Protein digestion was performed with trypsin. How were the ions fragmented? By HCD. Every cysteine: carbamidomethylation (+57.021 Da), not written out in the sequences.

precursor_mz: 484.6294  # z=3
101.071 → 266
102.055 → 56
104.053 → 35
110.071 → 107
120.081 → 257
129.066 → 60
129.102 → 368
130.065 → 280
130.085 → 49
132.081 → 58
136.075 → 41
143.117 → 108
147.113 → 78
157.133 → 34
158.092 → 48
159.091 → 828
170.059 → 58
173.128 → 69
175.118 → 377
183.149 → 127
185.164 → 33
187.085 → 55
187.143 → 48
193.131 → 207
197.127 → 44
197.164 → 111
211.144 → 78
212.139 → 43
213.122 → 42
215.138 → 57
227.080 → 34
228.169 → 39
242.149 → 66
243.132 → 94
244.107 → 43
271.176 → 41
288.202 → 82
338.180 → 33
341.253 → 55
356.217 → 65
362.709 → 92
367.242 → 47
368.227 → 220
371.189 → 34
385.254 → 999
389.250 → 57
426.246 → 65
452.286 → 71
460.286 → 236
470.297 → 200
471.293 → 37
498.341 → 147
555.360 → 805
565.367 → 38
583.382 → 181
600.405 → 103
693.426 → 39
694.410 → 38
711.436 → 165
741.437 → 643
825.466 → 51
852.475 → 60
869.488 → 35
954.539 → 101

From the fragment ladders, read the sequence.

Precursor m/z 484.6294 at 3+ works out to 1450.866 Da neutral mass.

Take water plus a proton (19.018) as the start and read the y series from the C-terminus:
y1 175.118: +156.100 = R
y2 288.202: +113.084 = L/I
y3 385.254: +97.052 = P
y4 498.341: +113.087 = L/I
y5 555.360: +57.019 = G
y6 741.437: +186.077 = W
y7 869.488: +128.051 = Q
Remainder from the last y ion to MH+: 582.39 = a stretch that the mass alone does not identify

b ladder, starting at 1.007 for a proton, read from the N-terminus:
b2 228.169: +227.162 = maybe K + V; order not shown
b3 341.253: +113.084 = L/I
b4 470.297: +129.044 = E
b5 583.382: +113.085 = L/I
b6 711.436: +128.054 = Q
b8 954.539: +243.103 = maybe D + K, or D + Q, or E + N, or G + W; order not shown

Combined: (227.162 Da)LELQWGLPLR. These steps give only the mass of each gap. Leu and Ile weigh the same, so both are written L.

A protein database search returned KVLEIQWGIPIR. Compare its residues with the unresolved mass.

227.162 = KV (calculated 227.163)
Peptide mass: 1450.866 Da (calculated).

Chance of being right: 99%
What each peak is: 101.071 = imm(Q), 102.055 = imm(E), 158.092 = y1-NH3, 159.091 = imm(W), 175.118 = y1, 193.131 = y3++, 211.144 = b2-NH3, 215.138 = internal-LE-CO, 228.169 = b2, 242.149 = internal-IQ, 243.132 = internal-LE, 244.107 = internal-WG, 271.176 = y2-NH3, 288.202 = y2, 341.253 = b3, 356.217 = b6++, 362.709 = y6-NH3++, 367.242 = y3-H2O, 368.227 = y3-NH3, 371.189 = internal-EIQ, 385.254 = y3, 452.286 = b4-H2O, 470.297 = b4, 498.341 = y4, 555.360 = y5, 565.367 = b5-H2O, 583.382 = b5, 693.426 = b6-H2O, 694.410 = b6-NH3, 711.436 = b6, 741.437 = y6, 852.475 = y7-NH3, 869.488 = y7, 954.539 = b8